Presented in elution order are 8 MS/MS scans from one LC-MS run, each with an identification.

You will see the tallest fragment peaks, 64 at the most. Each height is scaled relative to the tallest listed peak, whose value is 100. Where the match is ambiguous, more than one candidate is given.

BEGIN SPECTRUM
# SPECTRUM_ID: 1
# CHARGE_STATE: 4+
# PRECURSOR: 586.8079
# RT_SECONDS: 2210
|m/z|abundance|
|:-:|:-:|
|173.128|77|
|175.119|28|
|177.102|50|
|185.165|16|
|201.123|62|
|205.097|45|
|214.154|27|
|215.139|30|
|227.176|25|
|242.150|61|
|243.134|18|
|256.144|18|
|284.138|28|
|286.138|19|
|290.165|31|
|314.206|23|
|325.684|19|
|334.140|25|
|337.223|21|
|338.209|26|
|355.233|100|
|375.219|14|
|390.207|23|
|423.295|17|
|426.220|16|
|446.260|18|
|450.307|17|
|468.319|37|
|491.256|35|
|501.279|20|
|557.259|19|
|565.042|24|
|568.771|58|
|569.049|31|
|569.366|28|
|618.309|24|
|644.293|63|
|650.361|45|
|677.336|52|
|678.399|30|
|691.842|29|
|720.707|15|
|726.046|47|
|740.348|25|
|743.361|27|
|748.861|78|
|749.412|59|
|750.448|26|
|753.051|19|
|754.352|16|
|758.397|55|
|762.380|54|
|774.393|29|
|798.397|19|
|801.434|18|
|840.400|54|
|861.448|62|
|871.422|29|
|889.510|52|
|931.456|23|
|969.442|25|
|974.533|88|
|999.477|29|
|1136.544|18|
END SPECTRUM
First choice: APIRPDVVNFVHQQVSMNHR (99%)
Neutral mass: 2343.202 Da | Order not shown by the fragments: I3-D6, N18-H19
Peak labels: 175.119 [y(1)], 426.220 [y(3)], 557.259 [y(4)], 644.293 [y(5)], 743.361 [y(6)], 871.422 [y(7)], 999.477 [y(8)], 1136.544 [y(9)], 568.771 [y(9) 2+], 618.309 [y(10) 2+], 691.842 [y(11) 2+], 748.861 [y(12) 2+], 798.397 [y(13) 2+], 726.046 [y(18) 3+], 758.397 [y(19) 3+], 569.049 [y(19) 4+], 650.361 [b(6)], 325.684 [b(6) 2+], 375.219 [b(7) 2+], 801.434 [b(14) 2+], 205.097 [y(3)-NH3 2+], 740.348 [y(12)-NH3 2+]

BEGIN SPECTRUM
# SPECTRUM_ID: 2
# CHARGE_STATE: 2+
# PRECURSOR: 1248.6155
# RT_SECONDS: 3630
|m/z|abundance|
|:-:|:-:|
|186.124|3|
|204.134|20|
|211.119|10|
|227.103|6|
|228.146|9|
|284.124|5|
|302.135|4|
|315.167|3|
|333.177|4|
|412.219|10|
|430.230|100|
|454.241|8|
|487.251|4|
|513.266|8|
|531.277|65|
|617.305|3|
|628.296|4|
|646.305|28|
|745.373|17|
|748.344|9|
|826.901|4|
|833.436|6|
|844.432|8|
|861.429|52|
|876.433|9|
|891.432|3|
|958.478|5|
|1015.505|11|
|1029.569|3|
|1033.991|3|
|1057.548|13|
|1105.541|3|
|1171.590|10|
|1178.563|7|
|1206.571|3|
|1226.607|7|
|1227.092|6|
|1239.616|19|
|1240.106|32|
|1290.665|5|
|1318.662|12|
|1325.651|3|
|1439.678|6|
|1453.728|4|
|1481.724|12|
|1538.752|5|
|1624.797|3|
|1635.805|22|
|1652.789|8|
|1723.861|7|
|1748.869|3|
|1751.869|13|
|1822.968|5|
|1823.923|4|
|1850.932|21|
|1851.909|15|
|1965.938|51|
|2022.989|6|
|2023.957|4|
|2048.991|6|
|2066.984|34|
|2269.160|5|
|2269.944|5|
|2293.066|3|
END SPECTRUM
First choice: ARPEYMLPVNFYGNVVDTPEGK (99%)
Neutral mass: 2495.216 Da | Order not shown by the fragments: A1-R2, P3-E4, G21-K22
Peak labels: 204.134 [y(2)], 333.177 [y(3)], 430.230 [y(4)], 531.277 [y(5)], 646.305 [y(6)], 745.373 [y(7)], 844.432 [y(8)], 1015.505 [y(10)], 1178.563 [y(11)], 1325.651 [y(12)], 1439.678 [y(13)], 1635.805 [y(15)], 1748.869 [y(16)], 228.146 [b(2)], 454.241 [b(4)], 617.305 [b(5)], 748.344 [b(6)], 861.429 [b(7)], 958.478 [b(8)], 1057.548 [b(9)], 1171.590 [b(10)], 1318.662 [b(11)], 1481.724 [b(12)], 1538.752 [b(13)], 1652.789 [b(14)], 826.901 [b(14) 2+], 1751.869 [b(15)], 876.433 [b(15) 2+], 1850.932 [b(16)], 1965.938 [b(17)], 2066.984 [b(18)], 186.124 [y(2)-H2O], 315.167 [y(3)-H2O], 412.219 [y(4)-H2O], 513.266 [y(5)-H2O], 628.296 [y(6)-H2O], 211.119 [b(2)-NH3], 2048.991 [b(18)-H2O], 833.436 [a(7)], 1290.665 [a(11)], 1453.728 [a(12)], 1624.797 [a(14)], 1723.861 [a(15)], 1239.616 [prec-H2O 2+], 1240.106 [prec-NH3 2+], 227.103 [int PE], 284.124 [int PEG]

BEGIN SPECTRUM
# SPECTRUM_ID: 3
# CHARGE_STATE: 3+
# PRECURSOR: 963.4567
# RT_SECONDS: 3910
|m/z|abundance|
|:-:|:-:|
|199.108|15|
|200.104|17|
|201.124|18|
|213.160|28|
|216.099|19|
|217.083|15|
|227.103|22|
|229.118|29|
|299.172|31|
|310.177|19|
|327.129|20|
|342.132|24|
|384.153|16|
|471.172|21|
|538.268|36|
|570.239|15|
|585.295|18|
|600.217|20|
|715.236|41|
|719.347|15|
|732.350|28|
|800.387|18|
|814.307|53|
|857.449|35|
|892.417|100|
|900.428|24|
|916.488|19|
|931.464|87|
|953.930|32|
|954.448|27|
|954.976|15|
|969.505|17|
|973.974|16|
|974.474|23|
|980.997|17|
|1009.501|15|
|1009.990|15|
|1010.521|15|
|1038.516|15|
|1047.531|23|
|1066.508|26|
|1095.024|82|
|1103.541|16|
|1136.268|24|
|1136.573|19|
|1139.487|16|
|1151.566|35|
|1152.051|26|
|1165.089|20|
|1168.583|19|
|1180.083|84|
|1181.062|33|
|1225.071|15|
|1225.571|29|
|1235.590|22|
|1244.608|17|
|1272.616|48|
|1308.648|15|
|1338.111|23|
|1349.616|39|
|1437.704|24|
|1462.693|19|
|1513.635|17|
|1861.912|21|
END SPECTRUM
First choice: GASEGQGLGNAFLSHISAC(cam)DAIFHLC(cam)R (99%)
Neutral mass: 2887.348 Da | Order not shown by the fragments: G1-S3, G5-Q6, L13-S14, S17-D20, A21-I22, H24-R27
Peak labels: 585.295 [y(4)], 732.350 [y(5)], 916.488 [y(7)], 1349.616 [y(11)], 1462.693 [y(12)], 800.387 [y(13) 2+], 900.428 [y(15) 2+], 973.974 [y(16) 2+], 1009.501 [y(17) 2+], 1066.508 [y(18) 2+], 1095.024 [y(19) 2+], 1151.566 [y(20) 2+], 1180.083 [y(21) 2+], 1272.616 [y(23) 2+], 216.099 [b(3)], 1235.590 [y(22)-NH3 2+], 327.129 [b(4)-H2O], 384.153 [b(5)-H2O], 299.172 [int QGL], 974.474 [y(16) 2+ isotope]

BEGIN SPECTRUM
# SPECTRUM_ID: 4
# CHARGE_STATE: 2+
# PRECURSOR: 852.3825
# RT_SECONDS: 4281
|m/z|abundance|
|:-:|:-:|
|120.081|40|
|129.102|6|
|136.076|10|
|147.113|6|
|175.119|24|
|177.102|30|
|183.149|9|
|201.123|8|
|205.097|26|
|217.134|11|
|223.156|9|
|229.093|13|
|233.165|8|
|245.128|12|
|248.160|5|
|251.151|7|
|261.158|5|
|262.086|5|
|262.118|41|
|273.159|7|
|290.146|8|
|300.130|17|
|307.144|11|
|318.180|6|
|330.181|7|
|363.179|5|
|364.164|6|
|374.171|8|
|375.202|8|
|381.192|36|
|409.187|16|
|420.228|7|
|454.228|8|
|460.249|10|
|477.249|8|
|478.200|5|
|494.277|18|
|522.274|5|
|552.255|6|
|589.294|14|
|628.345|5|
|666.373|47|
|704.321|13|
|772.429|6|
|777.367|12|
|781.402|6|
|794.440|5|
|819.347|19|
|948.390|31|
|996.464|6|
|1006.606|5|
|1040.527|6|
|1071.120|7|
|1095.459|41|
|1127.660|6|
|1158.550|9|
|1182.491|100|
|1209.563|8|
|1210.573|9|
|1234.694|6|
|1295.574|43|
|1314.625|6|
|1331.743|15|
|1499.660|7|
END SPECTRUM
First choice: GFGFLSFEDDEAVDR (99%)
Neutral mass: 1702.750 Da | Order not shown by the fragments: G1-F2, A12-V13
Peak labels: 175.119 [y(1)], 290.146 [y(2)], 460.249 [y(4)], 589.294 [y(5)], 704.321 [y(6)], 819.347 [y(7)], 948.390 [y(8)], 1095.459 [y(9)], 1182.491 [y(10)], 1295.574 [y(11)], 1499.660 [y(13)], 205.097 [b(2)], 262.118 [b(3)], 409.187 [b(4)], 522.274 [b(5)], 177.102 [a(2)], 381.192 [a(4)], 494.277 [a(5)], 201.123 [int LS], 233.165 [int FL-CO], 261.158 [int FL], 318.180 [int GFL], 120.081 [Imm-F]

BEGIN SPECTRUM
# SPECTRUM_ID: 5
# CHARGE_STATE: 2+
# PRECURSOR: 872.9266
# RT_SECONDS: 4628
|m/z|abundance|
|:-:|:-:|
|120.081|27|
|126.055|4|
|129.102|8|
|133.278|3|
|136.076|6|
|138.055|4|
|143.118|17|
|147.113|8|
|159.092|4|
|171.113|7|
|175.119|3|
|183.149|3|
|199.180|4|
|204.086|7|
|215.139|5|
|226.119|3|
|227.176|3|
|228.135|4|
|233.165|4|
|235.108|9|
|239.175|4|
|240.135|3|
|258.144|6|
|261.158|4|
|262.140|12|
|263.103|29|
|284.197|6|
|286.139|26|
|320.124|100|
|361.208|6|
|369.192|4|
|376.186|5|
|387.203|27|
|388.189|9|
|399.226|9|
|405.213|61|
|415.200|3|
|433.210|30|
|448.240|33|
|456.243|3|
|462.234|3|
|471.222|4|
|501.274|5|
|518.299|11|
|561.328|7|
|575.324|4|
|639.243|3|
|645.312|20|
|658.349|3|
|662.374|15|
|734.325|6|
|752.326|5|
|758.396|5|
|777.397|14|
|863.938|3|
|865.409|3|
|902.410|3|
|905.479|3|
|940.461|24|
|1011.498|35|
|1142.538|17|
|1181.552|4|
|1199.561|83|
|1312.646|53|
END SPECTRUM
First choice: FDGILGMAYDTISVDK (99%)
Neutral mass: 1743.839 Da | Order not shown by the fragments: F1-D2
Peak labels: 147.113 [y(1)], 262.140 [y(2)], 361.208 [y(3)], 448.240 [y(4)], 561.328 [y(5)], 662.374 [y(6)], 777.397 [y(7)], 940.461 [y(8)], 1011.498 [y(9)], 1142.538 [y(10)], 1199.561 [y(11)], 1312.646 [y(12)], 263.103 [b(2)], 320.124 [b(3)], 433.210 [b(4)], 129.102 [y(1)-H2O], 1181.552 [y(11)-H2O], 415.200 [b(4)-H2O], 235.108 [a(2)], 405.213 [a(4)], 143.118 [int GI-CO], 171.113 [int GI], 199.180 [int IL-CO], 215.139 [int TI], 227.176 [int IL], 284.197 [int GIL], 286.139 [int DGI], 399.226 [int DGIL], 120.081 [Imm-F], 136.076 [Imm-Y]

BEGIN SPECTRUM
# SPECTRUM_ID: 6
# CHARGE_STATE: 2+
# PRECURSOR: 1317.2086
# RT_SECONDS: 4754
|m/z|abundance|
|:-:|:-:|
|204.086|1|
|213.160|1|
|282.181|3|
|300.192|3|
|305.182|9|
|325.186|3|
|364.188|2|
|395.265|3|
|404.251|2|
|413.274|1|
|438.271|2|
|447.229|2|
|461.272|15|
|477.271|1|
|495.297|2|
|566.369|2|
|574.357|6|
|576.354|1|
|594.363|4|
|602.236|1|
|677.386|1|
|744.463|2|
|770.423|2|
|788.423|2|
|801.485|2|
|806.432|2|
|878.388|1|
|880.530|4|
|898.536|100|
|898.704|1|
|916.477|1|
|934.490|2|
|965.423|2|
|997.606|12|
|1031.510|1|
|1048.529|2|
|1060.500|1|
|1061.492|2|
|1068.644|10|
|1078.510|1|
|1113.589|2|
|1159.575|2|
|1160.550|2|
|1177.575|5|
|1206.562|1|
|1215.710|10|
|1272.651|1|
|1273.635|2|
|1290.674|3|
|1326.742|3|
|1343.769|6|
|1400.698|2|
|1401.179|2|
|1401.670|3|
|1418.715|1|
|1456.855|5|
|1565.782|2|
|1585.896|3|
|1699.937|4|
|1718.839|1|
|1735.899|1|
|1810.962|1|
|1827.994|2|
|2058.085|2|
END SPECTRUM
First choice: IVSLYTEQNELQFAVPGGLIGVGTK (99%)
Neutral mass: 2632.403 Da | Order not shown by the fragments: I1-V2, G18-L19, G23-K25
Peak labels: 305.182 [y(3)], 404.251 [y(4)], 461.272 [y(5)], 574.357 [y(6)], 744.463 [y(8)], 801.485 [y(9)], 898.536 [y(10)], 997.606 [y(11)], 1068.644 [y(12)], 1215.710 [y(13)], 1343.769 [y(14)], 1456.855 [y(15)], 1585.896 [y(16)], 1699.937 [y(17)], 1827.994 [y(18)], 2058.085 [y(20)], 213.160 [b(2)], 300.192 [b(3)], 413.274 [b(4)], 677.386 [b(6)], 806.432 [b(7)], 934.490 [b(8)], 1048.529 [b(9)], 1177.575 [b(10)], 1418.715 [b(12)], 1565.782 [b(13)], 1735.899 [b(15)], 880.530 [y(10)-H2O], 1326.742 [y(14)-NH3], 1810.962 [y(18)-NH3], 282.181 [b(3)-H2O], 395.265 [b(4)-H2O], 788.423 [b(7)-H2O], 916.477 [b(8)-H2O], 1031.510 [b(9)-NH3], 1160.550 [b(10)-NH3], 1272.651 [b(11)-H2O], 1273.635 [b(11)-NH3], 1400.698 [b(12)-H2O], 325.186 [int AVPG], 364.188 [int SLY], 438.271 [int PGGLI], 495.297 [int PGGLIG]

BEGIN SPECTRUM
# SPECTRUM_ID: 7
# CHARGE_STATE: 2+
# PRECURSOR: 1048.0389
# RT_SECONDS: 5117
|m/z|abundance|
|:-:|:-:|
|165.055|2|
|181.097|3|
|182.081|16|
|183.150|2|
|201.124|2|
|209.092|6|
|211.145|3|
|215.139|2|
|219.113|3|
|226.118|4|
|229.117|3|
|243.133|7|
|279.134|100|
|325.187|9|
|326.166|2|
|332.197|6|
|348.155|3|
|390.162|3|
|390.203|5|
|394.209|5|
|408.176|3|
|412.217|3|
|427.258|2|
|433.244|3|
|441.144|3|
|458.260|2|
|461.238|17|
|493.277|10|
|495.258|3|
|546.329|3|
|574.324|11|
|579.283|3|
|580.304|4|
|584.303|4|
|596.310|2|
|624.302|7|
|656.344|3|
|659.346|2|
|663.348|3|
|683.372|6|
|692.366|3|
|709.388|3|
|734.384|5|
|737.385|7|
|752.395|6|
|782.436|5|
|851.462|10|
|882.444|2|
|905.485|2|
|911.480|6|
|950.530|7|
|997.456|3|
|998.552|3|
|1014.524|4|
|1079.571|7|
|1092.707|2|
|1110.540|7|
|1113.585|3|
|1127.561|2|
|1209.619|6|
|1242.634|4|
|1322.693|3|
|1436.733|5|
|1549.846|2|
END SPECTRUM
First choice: GYDPLLNLVLDNTSEYLR (90%)
Neutral mass: 2094.063 Da | Order not shown by the fragments: G1-L5, N12-S14, E15-R18
Peak labels: 580.304 [y(4)], 882.444 [y(7)], 997.456 [y(8)], 1110.540 [y(9)], 1209.619 [y(10)], 1322.693 [y(11)], 1436.733 [y(12)], 1549.846 [y(13)], 659.346 [b(6)], 596.310 [y(10)-H2O 2+]

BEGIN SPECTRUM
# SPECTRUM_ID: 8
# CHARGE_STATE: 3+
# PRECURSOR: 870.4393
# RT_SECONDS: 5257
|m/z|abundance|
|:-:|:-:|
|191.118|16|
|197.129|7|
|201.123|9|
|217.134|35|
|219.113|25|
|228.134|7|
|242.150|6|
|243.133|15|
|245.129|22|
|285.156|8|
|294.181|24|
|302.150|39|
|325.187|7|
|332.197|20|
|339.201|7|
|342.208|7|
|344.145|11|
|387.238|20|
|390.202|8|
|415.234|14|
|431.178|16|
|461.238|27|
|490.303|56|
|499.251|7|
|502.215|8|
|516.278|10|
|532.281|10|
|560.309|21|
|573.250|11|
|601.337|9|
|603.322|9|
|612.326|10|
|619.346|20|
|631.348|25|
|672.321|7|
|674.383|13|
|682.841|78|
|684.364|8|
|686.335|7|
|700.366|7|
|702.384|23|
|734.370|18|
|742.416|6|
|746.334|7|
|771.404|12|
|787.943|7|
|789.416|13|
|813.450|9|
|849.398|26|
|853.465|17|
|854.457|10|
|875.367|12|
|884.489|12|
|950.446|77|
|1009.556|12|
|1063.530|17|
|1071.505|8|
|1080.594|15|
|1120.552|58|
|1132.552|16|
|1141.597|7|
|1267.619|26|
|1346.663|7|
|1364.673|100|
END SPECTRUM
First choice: AFLEVAASIDDIPFGITDDEPVFK (99%)
Neutral mass: 2608.296 Da | Order not shown by the fragments: A1-F2, I9-D11, F23-K24
Peak labels: 294.181 [y(2)], 197.129 [y(3) 2+], 490.303 [y(4)], 619.346 [y(5)], 734.370 [y(6)], 849.398 [y(7)], 950.446 [y(8)], 1063.530 [y(9)], 1120.552 [y(10)], 1267.619 [y(11)], 1364.673 [y(12)], 682.841 [y(12) 2+], 219.113 [b(2)], 332.197 [b(3)], 461.238 [b(4)], 560.309 [b(5)], 631.348 [b(6)], 702.384 [b(7)], 789.416 [b(8)], 1132.552 [b(11)], 601.337 [y(5)-H2O], 1346.663 [y(12)-H2O], 771.404 [b(8)-H2O], 884.489 [b(9)-H2O], 191.118 [a(2)], 674.383 [a(7)], 201.123 [int SI], 217.134 [int PF-CO], 242.150 [int VAA], 243.133 [int LE], 245.129 [int PF], 302.150 [int PFG], 344.145 [int IDD], 390.202 [int FLE], 415.234 [int IPFG], 431.178 [int SIDD], 516.278 [int PFGIT]

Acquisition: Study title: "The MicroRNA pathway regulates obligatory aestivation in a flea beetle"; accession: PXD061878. The sample was obtained from Psylliodes chrysocephalus. Sample conditions: material: whole body, adult females (pool of 4). Protein digestion was performed with trypsin. Mass spectrometer Q Exactive, fragmentation HCD.